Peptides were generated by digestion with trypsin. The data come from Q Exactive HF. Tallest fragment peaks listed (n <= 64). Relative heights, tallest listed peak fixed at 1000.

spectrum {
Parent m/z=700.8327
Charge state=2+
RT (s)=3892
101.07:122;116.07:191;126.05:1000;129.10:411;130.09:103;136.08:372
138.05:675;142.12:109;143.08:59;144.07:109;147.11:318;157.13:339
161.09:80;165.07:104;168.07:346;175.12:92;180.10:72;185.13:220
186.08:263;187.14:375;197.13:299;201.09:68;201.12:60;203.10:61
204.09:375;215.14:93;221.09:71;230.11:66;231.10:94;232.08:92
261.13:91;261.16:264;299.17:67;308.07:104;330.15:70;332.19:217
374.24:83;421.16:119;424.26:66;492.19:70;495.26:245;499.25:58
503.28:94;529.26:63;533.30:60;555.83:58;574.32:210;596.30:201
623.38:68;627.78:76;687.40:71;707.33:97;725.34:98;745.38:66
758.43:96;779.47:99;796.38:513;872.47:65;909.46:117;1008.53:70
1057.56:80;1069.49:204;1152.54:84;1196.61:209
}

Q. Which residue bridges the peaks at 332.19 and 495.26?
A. A residue mass of 163.06, that of tyrosine (Y), matches the observed gap of 163.07.

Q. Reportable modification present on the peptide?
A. Yes. The peptide carries the following: oxidation on M3 and carbamidomethylation on C4.

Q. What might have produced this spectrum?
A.
* ALM[+15.9949]C[+57.0215]LAETYGQK | confident, 99%

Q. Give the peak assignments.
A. y1+ at 147.11, y3+ at 332.19, y4+ at 495.26, y5+ at 596.30, y6+ at 725.34, y7+ at 796.38, y8+ at 909.46, y9+ at 1069.49, b2+ at 185.13, b4+ at 492.19, y1-H2O+ at 129.10, y1-NH3+ at 130.09, y6-H2O+ at 707.33, a2+ at 157.13, int(LM[+15.9949]C[+57.0215]) at 421.16, immonium Q at 101.07, immonium Y at 136.08